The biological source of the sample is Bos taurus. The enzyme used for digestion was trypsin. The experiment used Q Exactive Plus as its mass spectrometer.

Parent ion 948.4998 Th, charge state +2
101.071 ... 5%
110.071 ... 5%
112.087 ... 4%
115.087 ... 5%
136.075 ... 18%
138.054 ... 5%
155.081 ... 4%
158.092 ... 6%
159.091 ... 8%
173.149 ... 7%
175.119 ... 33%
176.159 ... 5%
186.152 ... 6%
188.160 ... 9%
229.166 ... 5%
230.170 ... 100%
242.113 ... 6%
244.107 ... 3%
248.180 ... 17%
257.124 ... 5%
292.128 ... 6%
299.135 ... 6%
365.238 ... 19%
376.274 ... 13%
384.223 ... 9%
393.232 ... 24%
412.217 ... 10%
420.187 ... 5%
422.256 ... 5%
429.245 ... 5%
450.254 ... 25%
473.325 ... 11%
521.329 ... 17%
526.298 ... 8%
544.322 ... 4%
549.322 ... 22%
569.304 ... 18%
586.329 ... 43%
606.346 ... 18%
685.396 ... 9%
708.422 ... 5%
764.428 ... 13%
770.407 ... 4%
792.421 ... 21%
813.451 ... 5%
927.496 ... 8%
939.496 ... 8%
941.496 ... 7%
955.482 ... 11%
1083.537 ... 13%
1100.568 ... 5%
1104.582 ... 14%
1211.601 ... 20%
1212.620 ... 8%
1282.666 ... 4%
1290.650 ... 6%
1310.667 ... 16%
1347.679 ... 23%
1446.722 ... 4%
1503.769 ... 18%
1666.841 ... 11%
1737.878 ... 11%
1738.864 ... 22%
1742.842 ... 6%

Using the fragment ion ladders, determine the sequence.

For precursor m/z 948.4998 and charge 2+: neutral mass 1894.985 Da.

The y-ion series, read from the C-terminus, with a start of 19.018 (water plus a proton):
y1 175.119: +156.101 = R
y 586.329: +411.210 = unidentified residues
y 685.396: +99.067 = V
y 813.451: +128.055 = Q
y 1104.582: +291.131 = a mass that would fit Q + Y
y 1290.650: +186.068 = W
y 1347.679: +57.029 = G
y 1503.769: +156.090 = a mass that would fit R, or G + V
What is left from the last y ion to MH+: 392.22 = Y with the terminal +229.16

b series, N-terminal residue first, counted from a proton (1.007):
b1 393.232: +392.225 = Y with the terminal +229.16
b2 450.254: +57.022 = G
b3 549.322: +99.068 = V
b4 606.346: +57.024 = G
b5 792.421: +186.075 = W
b6 955.482: +163.061 = Y
b7 1083.537: +128.055 = Q
b8 1211.601: +128.064 = Q
b9 1310.667: +99.066 = V

Result: [TMT6plex]-YGVGWYQQV[gap 411.210]R, incomplete where a mass is shown.

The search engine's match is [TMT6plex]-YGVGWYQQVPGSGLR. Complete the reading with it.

411.210: PGSGL, 411.212 by calculation
Its calculated mass is 1894.989 Da, and the precursor gives 1894.985.

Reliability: 0.99
Peaks accounted for:
immonium Q: 101.071
immonium R-NH3: 112.087
immonium Y: 136.075
internal-PG: 155.081
y1-NH3: 158.092
immonium W: 159.091
y1: 175.119
whole tag: 230.170
internal-PGS: 242.113
internal-GW: 244.107
internal-QQ: 257.124
internal-YQ: 292.128
internal-PGSG: 299.135
a1: 365.238
b1: 393.232
internal-PGSGL: 412.217
internal-YQQ: 420.187
a2: 422.256
b2: 450.254
a3: 521.329
b3: 549.322
y6-NH3: 569.304
y6: 586.329
b4: 606.346
y7: 685.396
a5: 764.428
b5: 792.421
y8: 813.451
a6: 927.496
prec-H2O^2+: 939.496
b6: 955.482
b7: 1083.537
y10: 1104.582
b8: 1211.601
a9: 1282.666
y11: 1290.650
b9: 1310.667
y12: 1347.679
y14: 1503.769